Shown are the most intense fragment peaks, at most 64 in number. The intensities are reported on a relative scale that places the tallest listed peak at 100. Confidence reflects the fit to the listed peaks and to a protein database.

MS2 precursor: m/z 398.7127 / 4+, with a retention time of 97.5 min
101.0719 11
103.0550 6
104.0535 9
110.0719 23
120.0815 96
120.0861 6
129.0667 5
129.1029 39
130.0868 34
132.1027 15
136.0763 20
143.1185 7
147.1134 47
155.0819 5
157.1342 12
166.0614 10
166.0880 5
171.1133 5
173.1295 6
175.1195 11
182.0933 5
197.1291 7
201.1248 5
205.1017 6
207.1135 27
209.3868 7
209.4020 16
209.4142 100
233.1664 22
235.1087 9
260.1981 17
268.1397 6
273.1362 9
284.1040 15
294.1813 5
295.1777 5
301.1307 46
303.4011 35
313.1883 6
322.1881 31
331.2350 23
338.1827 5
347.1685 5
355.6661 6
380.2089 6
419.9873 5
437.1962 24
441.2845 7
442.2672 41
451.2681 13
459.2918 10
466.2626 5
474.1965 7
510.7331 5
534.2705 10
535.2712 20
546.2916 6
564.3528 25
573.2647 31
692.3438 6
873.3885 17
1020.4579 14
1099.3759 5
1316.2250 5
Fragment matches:
m/z 101.0719: Imm-Q
m/z 110.0719: Imm-H
m/z 120.0815: Imm-F
m/z 129.1029: y(1)-H2O
m/z 130.0868: y(1)-NH3
m/z 136.0763: Imm-Y
m/z 147.1134: y(1)
m/z 260.1981: y(2)
m/z 273.1362: a(2)
m/z 301.1307: b(2)
m/z 313.1883: internal LQA
m/z 331.2350: y(3)
m/z 437.1962: b(7)++
m/z 441.2845: y(4)-H2O
m/z 442.2672: y(4)-NH3
m/z 459.2918: y(4)
m/z 474.1965: internal DRSD
m/z 510.7331: b(8)++
m/z 873.3885: b(7)
m/z 1020.4579: b(8)
Peptide call: YHVDRSDFLQALK
Assignment confidence: 0.99
Molecular formula: C72H110N20O21 | Calculated monoisotopic mass: 1590.8154 Da | Error: +3.9 ppm | Explained intensity: 47% | Bonds covered: 7 of 12 | Protein's organism: Drosophila melanogaster

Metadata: The sample was prepared from Drosophila melanogaster. enzyme=trypsin. How were the ions fragmented? By HCD.